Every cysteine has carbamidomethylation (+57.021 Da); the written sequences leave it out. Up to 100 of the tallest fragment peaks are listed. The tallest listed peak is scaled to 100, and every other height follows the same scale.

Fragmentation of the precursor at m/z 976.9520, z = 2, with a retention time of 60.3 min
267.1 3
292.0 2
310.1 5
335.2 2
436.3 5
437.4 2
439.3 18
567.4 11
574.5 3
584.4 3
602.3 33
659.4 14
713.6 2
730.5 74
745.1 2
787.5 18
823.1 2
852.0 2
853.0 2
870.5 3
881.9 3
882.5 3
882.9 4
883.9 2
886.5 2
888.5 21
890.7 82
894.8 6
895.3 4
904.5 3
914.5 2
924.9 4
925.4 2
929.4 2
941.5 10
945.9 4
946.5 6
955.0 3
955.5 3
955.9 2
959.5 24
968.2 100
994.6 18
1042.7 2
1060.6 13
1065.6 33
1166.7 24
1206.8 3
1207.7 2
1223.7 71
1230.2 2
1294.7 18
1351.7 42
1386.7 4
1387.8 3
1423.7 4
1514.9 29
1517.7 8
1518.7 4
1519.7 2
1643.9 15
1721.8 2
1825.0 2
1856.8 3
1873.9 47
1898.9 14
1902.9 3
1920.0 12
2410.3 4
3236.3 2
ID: ATHEYGAGTATYYMTTSK
Confidence: near certain
Mass error: +13.9 ppm; Explained intensity: 81%; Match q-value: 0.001; Protein's organism: Desulfonema magnum
Fragment annotation:
- y(3), 335.2
- y(4), 436.3
- y(5), 567.4
- y(8), 994.6
- y(9), 1065.6
- y(10), 1166.7
- y(11), 1223.7
- y(12), 1294.7
- y(13), 1351.7
- y(14), 1514.9
- y(15), 1643.9
- y(16)^2+, 890.7
- b(3), 310.1
- b(4), 439.3
- b(5), 602.3
- b(6), 659.4
- b(8), 787.5
- b(9), 888.5
- b(10), 959.5
- b(11), 1060.6
- b(13), 1386.7
- b(14), 1517.7
- y(16)-18^2+, 881.9
- b(5)-18, 584.4
- b(9)-18, 870.5
- b(11)-18, 1042.7
- a(5), 574.5
- y(6) or b(7), 730.5
- b(10)-18 or y(17)^2+, 941.5
- p-18^2+, 968.2
- b(13) iso1, 1387.8
- b(14) iso1, 1518.7

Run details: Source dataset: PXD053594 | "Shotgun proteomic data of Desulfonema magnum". Material from Desulfonema magnum str. Montpellier was analysed. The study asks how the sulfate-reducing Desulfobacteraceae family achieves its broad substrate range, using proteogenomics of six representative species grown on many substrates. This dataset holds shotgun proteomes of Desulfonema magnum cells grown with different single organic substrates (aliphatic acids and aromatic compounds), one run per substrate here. Recorded for this sample: material: cells; medium: propionate; extract: whole-cell lysate, in-solution tryptic digest (shotgun). The proteins underwent trypsin digestion. MS/MS acquired on Bruker Daltonics amaZon series. The fragment scans are low resolution (about ±0.5 m/z).